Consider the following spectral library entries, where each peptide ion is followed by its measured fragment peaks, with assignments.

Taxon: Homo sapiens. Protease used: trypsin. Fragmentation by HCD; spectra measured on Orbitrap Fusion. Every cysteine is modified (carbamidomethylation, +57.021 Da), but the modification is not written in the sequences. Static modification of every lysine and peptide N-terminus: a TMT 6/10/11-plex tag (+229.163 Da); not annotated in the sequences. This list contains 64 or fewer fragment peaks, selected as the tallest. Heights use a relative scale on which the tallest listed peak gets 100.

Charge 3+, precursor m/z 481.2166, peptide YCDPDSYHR
133.043 [14] imm C(cam);
136.075 [26] imm Y;
139.050 [3];
155.092 [3];
156.076 [6];
156.592 [8] y2++;
158.092 [8] y1-NH3+;
173.149 [3];
175.118 [66] y1+;
175.156 [4];
185.056 [3];
185.091 [12] DP-CO internal;
188.160 [4];
209.140 [4];
213.086 [23] DP internal;
223.107 [8];
226.270 [5];
230.170 [64] whole tag;
238.124 [3] y3++;
248.180 [32];
252.144 [9];
266.142 [4];
277.138 [5];
281.640 [5] y4++;
295.150 [15] y2-NH3+;
300.119 [3] PDS internal;
301.128 [7] YH internal;
306.703 [9];
312.177 [26] y2+;
356.213 [3];
365.238 [17] a1+;
376.275 [23];
387.680 [5] y6++;
388.173 [4];
393.232 [45] b1+;
410.259 [34];
446.255 [4];
462.254 [27];
463.247 [4];
473.325 [3];
475.240 [18] y3+;
475.343 [18];
491.280 [4];
525.269 [13] a2+;
545.242 [5] y4-NH3+;
553.262 [28] b2+;
562.271 [60] y4+;
570.287 [5];
577.276 [6];
596.303 [15];
612.403 [6];
632.335 [3];
639.300 [14];
659.285 [9] y5-H2O+;
660.273 [6] y5-NH3+;
668.289 [100] b3+;
677.297 [47] y5+;
687.284 [4];
696.318 [12];
756.337 [5] y6-H2O+;
774.349 [16] y6+;
805.372 [9];
833.382 [7];
880.369 [8] b5+
Posterior probability: 99%

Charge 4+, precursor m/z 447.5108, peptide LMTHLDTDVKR
158.092 [8] y1-NH3+;
173.149 [5];
175.118 [38] y1+;
201.122 [6] LD-CO internal;
217.081 [6] DT internal;
223.155 [9] HL-CO internal;
226.270 [22];
229.117 [4] LD internal;
230.170 [71] whole tag;
239.113 [6] TH internal;
248.181 [6];
251.149 [4] HL internal;
315.257 [16] a1+;
316.224 [81] y3++;
320.692 [6];
332.107 [5] DTD internal;
333.702 [10];
334.694 [7];
342.706 [36];
343.253 [51] b1+;
347.697 [6] b4-H2O++;
356.704 [26] b4++;
358.229 [9];
365.225 [6] y4-NH3++;
373.736 [7] y4++;
376.274 [14];
404.900 [13] y8+++;
423.762 [5];
424.262 [70] y5++;
470.757 [13] b6++;
473.326 [6];
474.294 [66] b2+;
481.775 [66] y6++;
481.861 [5];
499.282 [5];
515.349 [11] y2-NH3+;
530.317 [4];
531.314 [19];
538.318 [93] y7++;
547.347 [17] a3+;
557.331 [24] b3-H2O+;
574.347 [7];
575.226 [5];
575.341 [100] b3+;
578.797 [7] b8++;
606.848 [22] y8++;
614.414 [5] y3-NH3+;
657.375 [5] y9++;
657.878 [7] y9++ isotope;
684.407 [5] a4+;
690.406 [5];
712.393 [15] b4+;
713.416 [4];
723.399 [4];
788.426 [5];
804.422 [6];
806.438 [7];
807.431 [5];
808.428 [5];
902.503 [4];
917.512 [4];
918.509 [9];
920.521 [7];
962.526 [5]
Posterior probability: 99%

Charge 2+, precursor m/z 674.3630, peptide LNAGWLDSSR
158.092 [15] y1-NH3+;
159.091 [23] imm W;
173.149 [7];
175.071 [3] SS internal;
175.118 [35] y1+;
175.155 [3];
186.086 [5] NA internal;
186.152 [7];
188.158 [5];
226.270 [33];
229.118 [4] LD internal;
230.169 [100] whole tag;
243.108 [4] NAG internal;
244.108 [5] GW internal;
245.124 [12] y2-NH3+;
248.181 [3];
262.149 [7] y2+;
315.259 [23] a1+;
331.170 [7] y3-H2O+;
331.216 [4];
332.156 [7] y3-NH3+;
343.253 [24] b1+;
349.129 [5];
349.182 [87] y3+;
349.236 [5];
350.180 [8];
359.211 [5];
360.215 [5];
376.273 [5];
429.180 [5];
429.300 [4] a2+;
447.179 [7] y4-NH3+;
457.297 [17] b2+;
464.205 [4] y4+;
500.336 [8] a3+;
528.336 [12] b3+;
577.291 [4] y5+;
585.355 [35] b4+;
586.345 [6];
641.884 [4];
644.887 [4];
665.359 [9] precursor-H2O++;
743.436 [17] a5+;
771.435 [31] b5+;
820.389 [11] y7+;
884.506 [7] b6+;
891.428 [8] y8+;
898.463 [3];
899.470 [3];
988.445 [5] y9-NH3+;
999.543 [23] b7+;
1005.480 [34] y9+;
1006.470 [15];
1118.545 [11];
1119.566 [5];
1172.567 [5];
1173.580 [8];
1174.598 [5];
1175.570 [9];
1188.663 [5];
1189.595 [27];
1190.604 [32];
1192.610 [40];
1193.598 [39]
Posterior probability: 99%

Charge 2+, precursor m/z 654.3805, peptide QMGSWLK
120.081 [31];
125.070 [5];
136.076 [18];
155.081 [5];
159.091 [21] imm W;
166.086 [6];
173.149 [7];
175.119 [11];
175.156 [7];
176.160 [7];
188.159 [9];
195.113 [6];
230.170 [100] whole tag;
248.180 [26];
256.145 [6];
263.139 [9];
284.137 [5];
330.232 [17] a1+;
345.197 [6];
358.228 [38] b1+;
376.275 [62] y1+;
394.237 [8];
406.731 [6];
420.730 [11];
421.216 [5];
442.762 [16];
463.276 [5];
464.228 [10];
477.270 [6];
478.228 [14];
489.267 [11] b2+;
489.358 [17] y2+;
504.335 [18];
527.795 [5];
541.792 [34];
546.289 [8] b3+;
572.257 [6];
575.284 [5];
590.318 [39];
600.774 [8];
605.329 [6] a4+;
629.277 [9];
633.321 [16] b4+;
638.844 [16];
645.870 [5] precursor-NH3++;
675.443 [7] y3+;
687.355 [5];
688.370 [8];
690.409 [12];
736.905 [6];
737.405 [9];
759.411 [7];
762.475 [6] y4+;
787.466 [13];
791.409 [9];
819.486 [12] y5+;
932.486 [12] b6+;
950.526 [25] y6+;
1054.581 [7];
1078.595 [7];
1082.580 [7];
1149.630 [12];
1150.631 [30];
1151.628 [31]
Posterior probability: 99%